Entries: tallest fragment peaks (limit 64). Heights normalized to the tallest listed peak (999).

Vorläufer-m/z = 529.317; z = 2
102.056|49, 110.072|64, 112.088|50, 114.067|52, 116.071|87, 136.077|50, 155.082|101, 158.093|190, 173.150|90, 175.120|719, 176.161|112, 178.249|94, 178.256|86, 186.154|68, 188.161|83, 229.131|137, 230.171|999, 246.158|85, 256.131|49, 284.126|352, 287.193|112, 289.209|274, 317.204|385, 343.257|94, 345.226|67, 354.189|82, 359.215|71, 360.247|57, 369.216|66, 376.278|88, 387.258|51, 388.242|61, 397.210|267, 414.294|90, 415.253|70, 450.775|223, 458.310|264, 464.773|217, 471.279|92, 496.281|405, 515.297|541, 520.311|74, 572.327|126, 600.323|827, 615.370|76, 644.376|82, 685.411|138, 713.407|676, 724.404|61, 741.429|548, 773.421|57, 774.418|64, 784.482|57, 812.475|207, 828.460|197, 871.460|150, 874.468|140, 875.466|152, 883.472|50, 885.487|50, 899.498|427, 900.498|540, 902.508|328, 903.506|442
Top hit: (tmt)-SPGELVAR
Assignment confidence: very high
Chemical formula: C43[13C]4H81N12[15N]O14
Calculated mass: 1056.6130 Da
Explained intensity: 57%
Bond coverage: 7 of 7
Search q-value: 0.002
Precursor neutral mass: 1056.619 Da
Peak identities:
102.06 → imm E
112.09 → imm R-NH3
158.09 → y1-NH3
175.12 → y1
229.13 → y2-NH3
230.17 → tag ion
246.16 → y2
284.13 → int PGE
289.21 → a1
317.20 → b1
345.23 → y3
397.21 → int PGEL
458.31 → y4
471.28 → b3
496.28 → int PGELV
520.31 → parent-H2O++
572.33 → a4
600.32 → b4
644.38 → y6
685.41 → a5
713.41 → b5
724.40 → y7-NH3
741.43 → y7
784.48 → a6
812.48 → b6

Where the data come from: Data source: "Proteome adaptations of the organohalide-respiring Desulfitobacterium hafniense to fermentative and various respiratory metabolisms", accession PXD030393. Species of origin: Desulfitobacterium hafniense DCB-2. Sample conditions: strain: DCB-2; material: cells; extract: OFF-Gel peptide fraction; fraction: 07. Digestion enzyme: trypsin. Fragmentation was carried out by HCD, with Orbitrap Fusion Lumos as the instrument.